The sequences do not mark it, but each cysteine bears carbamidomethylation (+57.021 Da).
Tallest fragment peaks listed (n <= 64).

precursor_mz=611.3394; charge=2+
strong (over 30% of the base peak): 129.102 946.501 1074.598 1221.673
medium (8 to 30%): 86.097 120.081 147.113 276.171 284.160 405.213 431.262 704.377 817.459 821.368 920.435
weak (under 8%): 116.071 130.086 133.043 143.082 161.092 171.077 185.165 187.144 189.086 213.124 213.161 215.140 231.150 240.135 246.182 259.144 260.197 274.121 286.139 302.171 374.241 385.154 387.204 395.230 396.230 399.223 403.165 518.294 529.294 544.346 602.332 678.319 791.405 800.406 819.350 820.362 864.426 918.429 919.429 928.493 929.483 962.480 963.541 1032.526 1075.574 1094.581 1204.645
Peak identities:
147.113 y(1)+ +K
260.197 y(2)+ +L
374.241 y(3)+ +N
431.262 y(4)+ +G
544.346 y(5)+ +I
704.377 y(6)+ +C
817.459 y(7)+ +L
946.501 y(8)+ +E
1074.598 y(9)+ +K
276.171 b(2)+ +FK
405.213 b(3)+ +E
518.294 b(4)+ +L
791.405 b(6)+ +CI
962.480 b(8)+ +GN
129.102 y(1)-H2O+
130.086 y(1)-NH3+
928.493 y(8)-H2O+
929.483 y(8)-NH3+
529.294 y(9)-NH3++
259.144 b(2)-NH3+
387.204 b(3)-H2O+
602.332 parent-H2O++
1221.673 parent+
274.121 LC internal
385.154 ELC-H2O internal
403.165 ELC internal
86.097 Imm-L/I
120.081 Imm-F
133.043 Imm-C(cam)
Possible peptides: {"FKELCIGNLK": "50%", "FKELCLGNLK": "50%"}
These differ only by I and L, which have the same mass.
Measured neutral mass: 1220.664 Da

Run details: Source organism: Arabidopsis thaliana. Experimental condition: strain: Col-0; material: root; treatment: biotin 150 µM, 1 h; extract: streptavidin pull-down of biotinylated proteins. Proteins were digested with trypsin. Instrument = Q Exactive HF. Where isotope peaks gave a fragment's charge, it was converted to its singly charged m/z.